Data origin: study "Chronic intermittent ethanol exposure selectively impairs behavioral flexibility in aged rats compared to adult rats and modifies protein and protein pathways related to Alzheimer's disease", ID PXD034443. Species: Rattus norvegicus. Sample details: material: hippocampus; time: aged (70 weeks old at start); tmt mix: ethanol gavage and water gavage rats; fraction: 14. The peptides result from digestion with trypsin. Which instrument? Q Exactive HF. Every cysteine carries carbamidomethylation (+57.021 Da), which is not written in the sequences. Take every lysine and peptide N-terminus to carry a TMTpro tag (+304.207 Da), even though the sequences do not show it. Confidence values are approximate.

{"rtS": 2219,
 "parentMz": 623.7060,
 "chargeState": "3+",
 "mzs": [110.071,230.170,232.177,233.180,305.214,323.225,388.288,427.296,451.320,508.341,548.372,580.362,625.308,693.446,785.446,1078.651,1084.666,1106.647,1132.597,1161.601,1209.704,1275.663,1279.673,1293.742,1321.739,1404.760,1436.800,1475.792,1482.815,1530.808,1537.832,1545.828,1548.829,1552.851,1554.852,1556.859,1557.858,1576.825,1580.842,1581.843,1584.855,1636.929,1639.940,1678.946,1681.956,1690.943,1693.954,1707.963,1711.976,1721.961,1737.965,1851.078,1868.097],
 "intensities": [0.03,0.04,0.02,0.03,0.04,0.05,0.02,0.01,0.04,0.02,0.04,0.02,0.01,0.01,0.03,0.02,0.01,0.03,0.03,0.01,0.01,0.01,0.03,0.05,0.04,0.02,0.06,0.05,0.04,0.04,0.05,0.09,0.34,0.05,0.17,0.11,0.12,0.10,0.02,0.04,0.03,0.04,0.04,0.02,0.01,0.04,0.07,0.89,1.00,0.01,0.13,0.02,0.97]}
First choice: KFAESQPK with a sodium ion in place of a proton (+21.982 Da); the site is not settled - low
Neutral mass: 1868.096 Da
Assigned peaks: 451.320 y1, 548.372 y2, 1132.597 y7, 1106.647 b4, 1321.739 b6, 1078.651 a4, 1293.742 a6, 305.214 whole tag